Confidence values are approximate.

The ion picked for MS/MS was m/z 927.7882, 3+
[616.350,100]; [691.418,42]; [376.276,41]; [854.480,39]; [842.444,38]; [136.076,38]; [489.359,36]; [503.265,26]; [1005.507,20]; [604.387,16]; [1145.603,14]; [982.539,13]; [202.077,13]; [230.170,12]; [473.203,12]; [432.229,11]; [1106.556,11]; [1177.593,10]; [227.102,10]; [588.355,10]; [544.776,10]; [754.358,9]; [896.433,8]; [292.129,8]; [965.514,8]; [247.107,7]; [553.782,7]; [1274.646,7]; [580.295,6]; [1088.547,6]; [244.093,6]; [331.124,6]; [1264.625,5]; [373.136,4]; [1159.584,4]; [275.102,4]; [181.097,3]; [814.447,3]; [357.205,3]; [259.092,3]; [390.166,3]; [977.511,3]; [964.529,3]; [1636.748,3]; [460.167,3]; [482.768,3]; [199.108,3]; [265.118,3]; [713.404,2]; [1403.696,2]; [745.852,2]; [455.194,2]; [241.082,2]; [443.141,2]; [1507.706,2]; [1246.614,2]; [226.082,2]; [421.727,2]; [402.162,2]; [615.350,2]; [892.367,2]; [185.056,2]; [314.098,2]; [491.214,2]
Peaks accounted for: 136.076 -> immonium Y, 199.108 -> int PE-28, 226.082 -> int NE-18, 227.102 -> int PE, 230.170 -> intact tag, 241.082 -> int EE-18, 244.093 -> int NE, 247.107 -> int YT-18, 259.092 -> int EE, 265.118 -> int YT, 292.129 -> int YQ, 331.124 -> int SNE, 373.136 -> int NEE, 376.276 -> y1, 390.166 -> int PEY, 402.162 -> int ASNE, 432.229 -> b2, 455.194 -> int YQY, 460.167 -> int SNEE, 482.768 -> y6-18^2+, 489.359 -> y2, 491.214 -> int PEYT, 503.265 -> b3, 588.355 -> a4, 604.387 -> y3, 616.350 -> b4, 691.418 -> y4, 713.404 -> b5, 814.447 -> a6, 842.444 -> b6, 854.480 -> y5, 964.529 -> y6-18, 965.514 -> y6-17, 977.511 -> a7, 982.539 -> y6, 1005.507 -> b7, 1088.547 -> b8-18, 1106.556 -> b8, 1145.603 -> y7, 1159.584 -> b9-18, 1177.593 -> b9, 1246.614 -> b10-18, 1264.625 -> b10, 1274.646 -> y8, 1403.696 -> y9, 1507.706 -> b12, 1636.748 -> b13
Interpretation: (+229.16)-SDALPEYTASNEEYQYSDIK(+229.16)
Match probability: 0.99
Modified residues: a TMT 6/10/11-plex tag on the N-terminus and a TMT 6/10/11-plex tag on K20 | Error: -0.2 ppm | Intensity explained: 87% | Precursor neutral mass: 2780.343 Da | Residues whose order the peaks leave open: S1-D2

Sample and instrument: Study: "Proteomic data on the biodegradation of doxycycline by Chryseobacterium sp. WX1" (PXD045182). Source organism: Chryseobacterium sp. P567. Sample conditions: strain: WX1; material: cells; time: 24 h; medium: doxycycline degradation medium. Proteolysis: trypsin. MS instrument: Orbitrap Exploris 480 | fragmentation: HCD.